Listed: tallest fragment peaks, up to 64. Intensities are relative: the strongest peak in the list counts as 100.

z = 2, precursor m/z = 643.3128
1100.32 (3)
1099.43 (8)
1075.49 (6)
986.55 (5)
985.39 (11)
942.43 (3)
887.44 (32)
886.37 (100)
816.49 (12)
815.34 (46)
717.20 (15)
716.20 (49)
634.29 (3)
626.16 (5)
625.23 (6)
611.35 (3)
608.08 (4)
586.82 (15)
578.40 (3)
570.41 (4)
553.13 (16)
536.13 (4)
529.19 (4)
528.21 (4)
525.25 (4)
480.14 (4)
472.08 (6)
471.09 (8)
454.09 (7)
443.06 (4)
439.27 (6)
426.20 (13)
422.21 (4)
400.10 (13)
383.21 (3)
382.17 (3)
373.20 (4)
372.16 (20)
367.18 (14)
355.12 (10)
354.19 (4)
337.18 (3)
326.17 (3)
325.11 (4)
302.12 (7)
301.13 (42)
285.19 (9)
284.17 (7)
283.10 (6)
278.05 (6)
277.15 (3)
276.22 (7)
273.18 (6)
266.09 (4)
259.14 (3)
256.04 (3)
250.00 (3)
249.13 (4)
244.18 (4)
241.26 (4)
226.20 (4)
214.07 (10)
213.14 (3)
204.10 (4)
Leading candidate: GENVAVYNYTR, firm
Calculated monoisotopic mass: 1284.6099 Da
Precursor mass error: +0.9 ppm
Explained intensity: 67%
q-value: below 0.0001
Neutral mass: 1284.611 Da
Residues the ladder does not order: G1-E2, T10-R11
Peak identities:
259.14 y2-NH3
276.22 y2
283.10 b3-H2O
301.13 b3
372.16 a4
382.17 b4-H2O
383.21 b4-NH3
400.10 b4
422.21 y3-NH3
439.27 y3
454.09 b5-NH3
471.09 b5
536.13 y4-NH3
553.13 y4
634.29 precursor-H2O 2+
716.20 y5
717.20 y5 M+1
815.34 y6
816.49 y6 M+1
886.37 y7
887.44 y7 M+1
985.39 y8
986.55 y8 M+1
1099.43 y9
1100.32 y9 M+1

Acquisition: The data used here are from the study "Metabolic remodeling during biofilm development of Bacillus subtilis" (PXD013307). The sample analysed here came from Bacillus subtilis subsp. subtilis NCIB 3610 = ATCC 6051 = DSM 10. Recorded for this sample: strain: NCIB 3610; material: pellicle biofilm cells; time: 32 h. Proteolysis: trypsin. MS2 fragmentation method: HCD. Fragment m/z values are accurate only to about 0.5.